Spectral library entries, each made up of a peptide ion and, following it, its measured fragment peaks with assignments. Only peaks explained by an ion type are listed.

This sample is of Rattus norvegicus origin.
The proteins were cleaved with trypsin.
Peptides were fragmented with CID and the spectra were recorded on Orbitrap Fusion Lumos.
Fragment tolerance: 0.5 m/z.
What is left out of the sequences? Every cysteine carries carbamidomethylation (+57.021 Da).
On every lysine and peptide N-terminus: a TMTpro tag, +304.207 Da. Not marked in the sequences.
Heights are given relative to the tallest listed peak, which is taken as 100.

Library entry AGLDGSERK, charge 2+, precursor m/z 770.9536
348.2	3	a1
376.2	13	b1
451.3	5	y1
518.4	4	a3
546.4	28	b3
547.2	4	b3 iso1
661.4	96	b4
662.4	12	b4 iso1
762.0	18	p-H2O++
823.5	5	y4
862.5	2	y5-H2O
863.6	1	y5-H2O iso1
880.5	100	y5
881.5	19	y5 iso1
977.5	2	y6-H2O
995.5	48	y6
996.5	7	y6 iso1
1165.6	13	y8
1166.8	2	y8 iso1
Chance of being right: 95%